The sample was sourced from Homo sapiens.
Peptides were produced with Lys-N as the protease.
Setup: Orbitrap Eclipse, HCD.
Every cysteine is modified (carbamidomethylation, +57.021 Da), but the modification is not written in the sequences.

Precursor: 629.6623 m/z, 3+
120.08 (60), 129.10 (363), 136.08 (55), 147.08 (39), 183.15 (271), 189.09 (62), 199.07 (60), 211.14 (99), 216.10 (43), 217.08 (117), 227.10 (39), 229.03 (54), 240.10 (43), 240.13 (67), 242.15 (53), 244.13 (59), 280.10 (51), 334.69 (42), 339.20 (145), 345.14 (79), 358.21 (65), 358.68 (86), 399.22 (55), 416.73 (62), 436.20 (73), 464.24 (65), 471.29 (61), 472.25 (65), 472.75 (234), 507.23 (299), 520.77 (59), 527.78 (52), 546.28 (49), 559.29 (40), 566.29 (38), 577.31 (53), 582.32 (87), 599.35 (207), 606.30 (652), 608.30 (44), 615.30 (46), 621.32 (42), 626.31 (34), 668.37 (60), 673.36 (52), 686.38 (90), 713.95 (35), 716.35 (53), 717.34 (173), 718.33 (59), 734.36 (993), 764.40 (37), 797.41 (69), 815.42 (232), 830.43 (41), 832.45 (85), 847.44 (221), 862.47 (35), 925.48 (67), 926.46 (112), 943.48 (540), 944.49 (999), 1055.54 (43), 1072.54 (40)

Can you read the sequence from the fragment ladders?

The precursor ion at m/z 629.6623 carries charge 3+, so its neutral mass is 1885.965 Da.

The y-ion series, read from the C-terminus, with a start of 19.018 (water plus a proton):
y2 280.10: +261.08 = maybe C(+57.02) + T, or M(+15.99) + N; order not shown
y3 436.20: +156.10 = R
y4 507.23: +71.03 = A
y5 606.30: +99.07 = V
y6 734.36: +128.06 = Q
y7 847.44: +113.08 = L/I
y8 944.49: +97.05 = P
Step from the final y ion to the whole peptide (MH+): 942.48 = a stretch that the mass alone does not identify

b series from the N-terminal end, starting value H+ (1.007):
b? 358.21: +357.20 = a stretch that the mass alone does not identify
b? 471.29: +113.08 = L/I
b? 599.35: +128.06 = Q
b? 686.38: +87.03 = S
b? 815.42: +129.04 = E
b? 943.48: +128.06 = Q

These steps get as far as {357.20}LQSEQPLQVAR{261.08}, leaving the gaps open. Read L as L or I.

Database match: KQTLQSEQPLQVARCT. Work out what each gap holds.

KQT weighs 357.201, for the gap of 357.20.
C(cam)T weighs 261.078, for the gap of 261.08.
The peptide's calculated mass is 1885.968 Da.

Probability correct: 99%
Ions assigned: 280.10 [y2]; 436.20 [y3]; 507.23 [y4]; 606.30 [y5]; 734.36 [y6]; 847.44 [y7]; 944.49 [y8]; 472.75 [y8++]; 358.21 [b3]; 471.29 [b4]; 599.35 [b5]; 686.38 [b6]; 815.42 [b7]; 943.48 [b8]; 472.25 [b8++]; 520.77 [b9++]; 577.31 [b10++]; 716.35 [y6-H2O]; 717.34 [y6-NH3]; 358.68 [y6-H2O++]; 830.43 [y7-NH3]; 464.24 [y8-NH3++]; 1055.54 [y9-NH3]; 527.78 [y9-H2O++]; 240.13 [b2-NH3]; 120.08 [b2-H2O++]; 582.32 [b5-NH3]; 668.37 [b6-H2O]; 334.69 [b6-H2O++]; 797.41 [b7-H2O]; 399.22 [b7-H2O++]; 925.48 [b8-H2O]; 926.46 [b8-NH3]; 183.15 [int(PL-CO)]; 189.09 [int(SE-CO)]; 199.07 [int(SE-H2O)]; 211.14 [int(PL)]; 216.10 [int(QS)]; 217.08 [int(SE)]; 242.15 [int(LQ)]; 339.20 [int(QPL)]; 345.14 [int(QSE)]